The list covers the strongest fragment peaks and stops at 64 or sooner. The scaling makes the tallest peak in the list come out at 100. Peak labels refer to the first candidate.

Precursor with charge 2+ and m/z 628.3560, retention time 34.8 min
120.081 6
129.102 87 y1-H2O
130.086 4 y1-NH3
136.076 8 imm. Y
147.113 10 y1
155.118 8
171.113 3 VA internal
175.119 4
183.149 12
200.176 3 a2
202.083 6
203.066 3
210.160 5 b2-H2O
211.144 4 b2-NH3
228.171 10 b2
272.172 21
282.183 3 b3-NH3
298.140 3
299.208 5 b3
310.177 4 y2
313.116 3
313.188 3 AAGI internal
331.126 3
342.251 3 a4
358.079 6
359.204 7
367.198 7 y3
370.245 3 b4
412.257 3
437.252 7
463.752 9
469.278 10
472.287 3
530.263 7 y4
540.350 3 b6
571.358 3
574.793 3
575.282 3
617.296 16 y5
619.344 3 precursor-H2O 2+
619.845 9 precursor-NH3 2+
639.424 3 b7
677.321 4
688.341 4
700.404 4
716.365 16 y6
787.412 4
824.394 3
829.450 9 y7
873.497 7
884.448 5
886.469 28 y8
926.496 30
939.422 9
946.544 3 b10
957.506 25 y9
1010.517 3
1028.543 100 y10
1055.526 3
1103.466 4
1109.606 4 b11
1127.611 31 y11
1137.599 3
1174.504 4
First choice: KVAAGIVSYGYK
Est. probability: 99%
Other possibilities: none found
PTMs: none; Calculated mass: 1254.6972 Da; Precursor mass error: +0.2 ppm; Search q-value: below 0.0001; Taxon: Mus musculus; Neutral mass: 1254.697 Da; Stretches of unproven order: none

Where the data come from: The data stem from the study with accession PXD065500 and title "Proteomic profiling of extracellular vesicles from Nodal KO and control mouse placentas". In terms of species, the sample is from Mus musculus. The sample: material: placental extracellular vesicles; time: embryonic day 10.5; extract: size exclusion chromatography EVs, gel band. Enzyme used for proteolysis: trypsin. The data come from Orbitrap Fusion.